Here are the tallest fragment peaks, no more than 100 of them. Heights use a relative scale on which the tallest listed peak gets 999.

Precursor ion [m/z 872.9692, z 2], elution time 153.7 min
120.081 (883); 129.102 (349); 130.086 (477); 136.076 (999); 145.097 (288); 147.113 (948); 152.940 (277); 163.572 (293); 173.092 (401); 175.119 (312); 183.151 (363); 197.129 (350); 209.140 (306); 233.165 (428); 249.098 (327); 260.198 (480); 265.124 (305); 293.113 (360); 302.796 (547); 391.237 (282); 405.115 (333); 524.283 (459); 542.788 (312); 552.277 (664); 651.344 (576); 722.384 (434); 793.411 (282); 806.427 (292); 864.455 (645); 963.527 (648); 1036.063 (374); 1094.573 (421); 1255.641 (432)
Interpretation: TALEHVAAAVYEVMLK
Confidence: 99%
Elemental formula: C79H129N19O23S; Share of listed intensity explained: 62%; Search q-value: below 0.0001; From protein: Pyridoxal kinase PdxY (pdxY, Q51892); Taxon: Proteus mirabilis
Fragment assignments:
* 129.10 = y1-18
* 130.09 = y1-17
* 136.08 = Y immonium
* 145.10 = a2
* 147.11 = y1
* 173.09 = b2
* 260.20 = y2
* 293.11 = int(YE)
* 391.24 = y3
* 524.28 = a5
* 552.28 = b5
* 651.34 = b6
* 722.38 = b7
* 793.41 = b8
* 864.46 = b9
* 963.53 = b10
* 1094.57 = y10
* 1255.64 = b12

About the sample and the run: Species listed for the study: Candida albicans and Proteus mirabilis HI4320. Conditions of this sample: strain: HI4320; medium: KBM cell culture medium; treatment: none (unconditioned medium); time: 5 h. Enzyme used for proteolysis: trypsin. MS used: Q Exactive HF.